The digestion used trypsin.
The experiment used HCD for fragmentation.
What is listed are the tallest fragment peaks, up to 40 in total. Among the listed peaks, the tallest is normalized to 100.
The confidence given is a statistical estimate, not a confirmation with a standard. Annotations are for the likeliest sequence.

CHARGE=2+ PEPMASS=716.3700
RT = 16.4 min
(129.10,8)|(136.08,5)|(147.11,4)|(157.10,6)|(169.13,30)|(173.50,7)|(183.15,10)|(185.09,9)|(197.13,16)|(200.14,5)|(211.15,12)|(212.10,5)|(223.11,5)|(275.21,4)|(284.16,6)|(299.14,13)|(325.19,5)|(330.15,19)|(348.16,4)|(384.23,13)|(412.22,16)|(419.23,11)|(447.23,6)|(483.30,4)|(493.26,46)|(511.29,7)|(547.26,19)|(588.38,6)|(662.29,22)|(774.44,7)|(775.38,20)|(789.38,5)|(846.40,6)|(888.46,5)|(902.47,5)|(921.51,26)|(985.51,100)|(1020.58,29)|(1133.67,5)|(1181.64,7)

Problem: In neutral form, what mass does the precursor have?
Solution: Evaluating 2 × (m/z − 1.00728) gives 1430.725 Da.

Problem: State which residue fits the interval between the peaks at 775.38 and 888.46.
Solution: For a gap of 113.08, the match is leucine or isoleucine (L/I), with residue mass 113.08.

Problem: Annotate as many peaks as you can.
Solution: 547.26 (y6); 662.29 (y7 +N[Deamidated]); 775.38 (y8 +I); 888.46 (y9 +I); 985.51 (y10 +P); 493.26 (y10++); 1181.64 (y12 +PV); 348.16 (b3 +YSP); 447.23 (b4 +V); 330.15 (b3-H2O); 223.11 (a2); 419.23 (a4); 157.10 (int SP-CO); 169.13 (int PV-CO); 183.15 (int PI-CO); 185.09 (int SP); 197.13 (int PV); 211.15 (int PI); 284.16 (int SPV); 136.08 (imm(Y))

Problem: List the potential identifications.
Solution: YSPVPIIN[Deamidated]GGNGSR
Conf.: 0.98

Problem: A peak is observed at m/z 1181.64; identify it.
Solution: m/z 1181.64 = y12; the last 12 residues (PVPIINGGNGSR), charge 1+.

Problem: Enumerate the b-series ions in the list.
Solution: b3 and b4.

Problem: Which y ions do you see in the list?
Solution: y6, y7, y8, y9, y10 and y12.